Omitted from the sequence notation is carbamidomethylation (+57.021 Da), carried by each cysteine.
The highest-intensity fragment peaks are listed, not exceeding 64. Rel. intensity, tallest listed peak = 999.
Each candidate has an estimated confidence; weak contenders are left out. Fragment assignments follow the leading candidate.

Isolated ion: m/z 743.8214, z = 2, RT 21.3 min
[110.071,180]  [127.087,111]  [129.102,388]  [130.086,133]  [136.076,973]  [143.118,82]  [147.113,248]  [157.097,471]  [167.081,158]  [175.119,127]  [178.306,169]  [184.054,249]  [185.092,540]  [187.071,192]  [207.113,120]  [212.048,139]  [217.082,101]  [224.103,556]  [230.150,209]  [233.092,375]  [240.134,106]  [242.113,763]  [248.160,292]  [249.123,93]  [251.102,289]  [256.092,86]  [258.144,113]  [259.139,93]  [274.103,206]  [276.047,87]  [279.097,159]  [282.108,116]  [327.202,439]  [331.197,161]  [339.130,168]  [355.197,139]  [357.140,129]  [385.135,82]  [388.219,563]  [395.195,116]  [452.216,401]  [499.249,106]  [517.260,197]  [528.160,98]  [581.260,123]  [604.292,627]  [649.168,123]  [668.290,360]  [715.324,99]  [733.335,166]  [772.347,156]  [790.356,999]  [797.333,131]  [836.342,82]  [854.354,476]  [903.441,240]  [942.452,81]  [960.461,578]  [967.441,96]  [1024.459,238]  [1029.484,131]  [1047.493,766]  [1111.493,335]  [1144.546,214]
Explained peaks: 129.102: y1-18; 130.086: y1-17; 136.076: Y immonium; 147.113: y1; 224.103: int PSG-18; 230.150: y2-18; 240.134: int SGL-18; 242.113: int PSG; 248.160: y2; 251.102: a2; 256.092: int GES-18; 258.144: int SGL; 274.103: int GES; 279.097: b2; 331.197: y3-64; 355.197: int PSGL; 357.140: int DPSG; 388.219: y4-64; 395.195: y3; 452.216: y4; 517.260: y5-64; 581.260: y5; 604.292: y6-64; 668.290: y6; 733.335: y7-64; 790.356: y8-64; 797.333: y7; 836.342: y8-18; 854.354: y8; 903.441: y9-64; 960.461: y10-64; 967.441: y9; 1024.459: y10; 1047.493: y11-64; 1111.493: y11; 1144.546: y12-64
Top hit: YDPSGLGESEGM(ox)TK
ID confidence: firm
Not ruled out: none
Formula: C61H95N15O26S; Calculated monoisotopic mass: 1485.6293 Da; Precursor mass error: -0.7 ppm; Explained intensity: 70%; Protein's organism: Scylla paramamosain; Residues the ladder does not order: Y1-D2

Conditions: The sample was sourced from Scylla paramamosain. The proteins underwent trypsin digestion. How were the spectra acquired? On Orbitrap Fusion Lumos, using HCD.